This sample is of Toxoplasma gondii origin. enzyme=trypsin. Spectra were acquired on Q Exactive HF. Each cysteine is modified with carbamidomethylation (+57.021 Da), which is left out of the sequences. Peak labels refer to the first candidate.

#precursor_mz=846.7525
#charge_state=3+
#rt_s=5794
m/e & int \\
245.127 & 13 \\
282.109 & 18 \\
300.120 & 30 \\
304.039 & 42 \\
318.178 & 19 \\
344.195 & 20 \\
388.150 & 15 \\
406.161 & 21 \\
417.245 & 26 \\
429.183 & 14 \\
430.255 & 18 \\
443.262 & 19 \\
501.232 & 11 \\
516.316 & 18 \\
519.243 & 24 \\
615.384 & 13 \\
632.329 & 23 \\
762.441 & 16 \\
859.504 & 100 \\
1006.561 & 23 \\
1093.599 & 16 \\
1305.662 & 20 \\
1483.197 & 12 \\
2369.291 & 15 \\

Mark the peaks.
int(FP)	245.127
int(PSD-H2O)	282.109
int(PSD)	300.120
y3	318.178
int(PFV)	344.195
b3-H2O	388.150
b3	406.161
y4	417.245
y8++	430.255
int(PFVV)	443.262
b4-H2O	501.232
y5	516.316
b4	519.243
y6	615.384
b5	632.329
y7	762.441
y8	859.504
y9	1006.561
y10	1093.599
y12	1305.662

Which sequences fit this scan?
EEFLIQSSPSDPDSFPFVVVGNK
Assignment confidence: 99%